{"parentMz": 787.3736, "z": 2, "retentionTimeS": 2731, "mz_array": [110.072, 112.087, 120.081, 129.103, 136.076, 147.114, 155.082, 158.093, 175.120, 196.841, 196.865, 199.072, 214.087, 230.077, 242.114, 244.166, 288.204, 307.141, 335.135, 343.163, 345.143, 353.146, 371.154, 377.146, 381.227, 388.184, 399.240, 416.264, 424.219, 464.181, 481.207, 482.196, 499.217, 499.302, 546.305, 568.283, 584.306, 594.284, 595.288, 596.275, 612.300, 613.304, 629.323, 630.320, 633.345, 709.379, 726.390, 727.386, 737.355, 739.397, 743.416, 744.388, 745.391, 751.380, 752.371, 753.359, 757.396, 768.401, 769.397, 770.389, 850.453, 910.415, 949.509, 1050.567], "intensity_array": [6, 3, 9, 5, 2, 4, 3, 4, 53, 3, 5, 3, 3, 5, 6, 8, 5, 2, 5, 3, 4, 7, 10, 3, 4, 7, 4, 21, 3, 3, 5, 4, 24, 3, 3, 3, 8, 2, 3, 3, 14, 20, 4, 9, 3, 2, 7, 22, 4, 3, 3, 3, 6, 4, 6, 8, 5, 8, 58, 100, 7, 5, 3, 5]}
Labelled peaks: 120.08 [immonium F], 129.10 [y1-H2O], 136.08 [immonium Y], 147.11 [y1], 230.08 [b2], 377.15 [b3], 424.22 [y3], 737.36 [y6], 850.45 [y7], 949.51 [y8], 1050.57 [y9]
Peptide: NDFM(ox)TVLNAQYNK
Est. probability: 90%
Next best: none close
Modified residues: oxidation on M4; Elemental formula: C68H104N18O23S; Theoretical neutral mass: 1572.7242 Da; Matched intensity: 9%; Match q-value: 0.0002; Protein match: Mitochondrial aspartate-glutamate transporter AGC1 (AGC1, Q12482); Protein's organism: Saccharomyces cerevisiae; Observed mass: 1572.733 Da; Order taken from the database: N1-D2, N8-Q10, Y11-N12

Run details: Organism of origin: Saccharomyces cerevisiae. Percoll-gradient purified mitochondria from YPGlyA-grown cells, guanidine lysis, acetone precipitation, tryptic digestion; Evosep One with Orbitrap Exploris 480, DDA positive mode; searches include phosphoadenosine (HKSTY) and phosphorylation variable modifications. Protein cleavage by trypsin. The fragments were produced by HCD.